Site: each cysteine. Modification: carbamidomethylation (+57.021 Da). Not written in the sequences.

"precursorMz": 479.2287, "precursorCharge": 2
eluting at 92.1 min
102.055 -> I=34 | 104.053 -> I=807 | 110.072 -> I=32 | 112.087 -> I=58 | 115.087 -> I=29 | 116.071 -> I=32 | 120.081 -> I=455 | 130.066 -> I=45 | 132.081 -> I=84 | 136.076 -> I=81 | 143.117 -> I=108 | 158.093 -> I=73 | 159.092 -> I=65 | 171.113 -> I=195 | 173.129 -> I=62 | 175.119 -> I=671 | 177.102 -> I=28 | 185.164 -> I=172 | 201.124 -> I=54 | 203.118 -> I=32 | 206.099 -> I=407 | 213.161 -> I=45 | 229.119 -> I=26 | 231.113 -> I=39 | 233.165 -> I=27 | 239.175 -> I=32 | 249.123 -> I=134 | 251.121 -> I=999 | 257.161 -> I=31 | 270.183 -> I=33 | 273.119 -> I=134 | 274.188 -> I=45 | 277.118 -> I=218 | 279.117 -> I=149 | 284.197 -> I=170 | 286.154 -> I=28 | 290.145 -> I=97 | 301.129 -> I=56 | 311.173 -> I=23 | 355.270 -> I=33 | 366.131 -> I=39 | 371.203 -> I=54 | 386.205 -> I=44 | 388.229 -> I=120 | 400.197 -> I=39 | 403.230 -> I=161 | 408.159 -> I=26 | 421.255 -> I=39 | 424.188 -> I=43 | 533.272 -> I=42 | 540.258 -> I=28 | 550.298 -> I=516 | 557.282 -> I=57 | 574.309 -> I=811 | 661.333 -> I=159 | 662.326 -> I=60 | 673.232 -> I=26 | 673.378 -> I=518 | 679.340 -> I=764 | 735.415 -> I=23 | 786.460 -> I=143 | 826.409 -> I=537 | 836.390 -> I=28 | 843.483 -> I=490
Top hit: MFEFLDR
Reliability: 0.99
Calculated mass: 956.4426 Da
Precursor mass error: +0.3 ppm
Intensity explained: 58%
Bonds covered: 6 of 6
Taxon: Cupriavidus metallidurans
Neutral mass: 956.443 Da
Order not fixed by the main ion series: none
Explained peaks:
| m/z | ion |
|---|---|
| 102.055 | E immonium |
| 104.053 | M immonium |
| 112.087 | R-NH3 immonium |
| 120.081 | F immonium |
| 158.093 | y1-NH3 |
| 175.119 | y1 |
| 201.124 | internal LD-CO |
| 229.119 | internal LD |
| 249.123 | internal FE-CO |
| 251.121 | a2 |
| 273.119 | y2-NH3 |
| 277.118 | internal FE |
| 279.117 | b2 |
| 290.145 | y2 |
| 386.205 | y3-NH3 |
| 403.230 | y3 |
| 408.159 | b3 |
| 424.188 | internal FEF |
| 533.272 | y4-NH3 |
| 550.298 | y4 |
| 661.333 | y5-H2O |
| 679.340 | y5 |
| 826.409 | y6 |
Apparently also in the isolation window: LGLVWNVR [z=2] - b2 171.113, y2 274.188, b3 284.197, y3 388.229, y4 574.309, y5 673.378, y6 786.460, y7 843.483

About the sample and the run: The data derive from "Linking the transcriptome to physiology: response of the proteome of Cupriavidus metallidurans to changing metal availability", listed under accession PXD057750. Organism of origin: Cupriavidus metallidurans CH34. Cupriavidus metallidurans CH34 and its plasmid-free derivative AE104 were challenged with a toxic metal mix or starved of metals with EDTA and compared with untreated controls. Label-free bottom-up proteomics measured the proteome changes after 3 hours (1.5 cell duplications), in soluble and membrane fractions. Conditions of this sample: medium: Tris-buffered mineral salt medium with sodium gluconate. Protease for the digest: trypsin. Spectra were acquired by HCD fragmentation; the instrument was Orbitrap Exploris 480.